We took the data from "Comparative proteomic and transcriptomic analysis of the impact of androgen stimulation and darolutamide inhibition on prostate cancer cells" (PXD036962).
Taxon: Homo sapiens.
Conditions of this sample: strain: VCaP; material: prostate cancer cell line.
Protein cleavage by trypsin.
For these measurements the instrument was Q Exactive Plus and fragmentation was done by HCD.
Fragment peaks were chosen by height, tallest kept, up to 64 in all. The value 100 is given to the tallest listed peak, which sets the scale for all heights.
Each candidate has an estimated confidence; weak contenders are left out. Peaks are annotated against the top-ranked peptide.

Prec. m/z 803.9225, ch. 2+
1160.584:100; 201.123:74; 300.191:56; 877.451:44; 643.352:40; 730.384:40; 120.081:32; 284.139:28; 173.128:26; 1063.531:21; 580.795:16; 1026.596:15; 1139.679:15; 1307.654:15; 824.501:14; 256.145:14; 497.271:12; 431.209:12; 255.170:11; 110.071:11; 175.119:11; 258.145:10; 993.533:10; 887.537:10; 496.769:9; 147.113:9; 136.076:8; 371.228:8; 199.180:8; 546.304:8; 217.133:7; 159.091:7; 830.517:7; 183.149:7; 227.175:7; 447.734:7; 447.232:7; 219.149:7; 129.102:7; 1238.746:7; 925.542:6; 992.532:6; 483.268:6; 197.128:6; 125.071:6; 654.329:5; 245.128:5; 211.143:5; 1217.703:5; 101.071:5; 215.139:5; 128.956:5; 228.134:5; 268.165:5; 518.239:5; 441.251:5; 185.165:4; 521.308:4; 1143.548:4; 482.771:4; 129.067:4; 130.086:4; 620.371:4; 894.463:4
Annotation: y1 +R at 175.119, y6 at 546.304, y7 +P at 643.352, y10 +WFS at 1063.531, y11 +P at 1160.584, y11^2 at 580.795, y12 +F at 1307.654, y12^2 at 654.329, b2 +SL at 201.123, b3 +V at 300.191, b7 at 877.451, y11-NH3 at 1143.548, a2 at 173.128, internal FP-CO at 217.133, internal FP at 245.128, internal PW-CO at 256.145, internal SGL at 258.145, internal PW at 284.139, internal FPW at 431.209, internal PWFS at 518.239, imm(F) at 120.081, imm(W) at 159.091
Interpretation: SLVFPWFSPGGSGLR (very strong)
Mods: none; Elemental formula: C77H111N19O19; Mass error: +0.1 ppm; Intensity explained: 62%; Bonds covered: 8 of 14; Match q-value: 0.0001; Source protein: Twinkle mtDNA helicase (TWNK, Q96RR1); Organism: Homo sapiens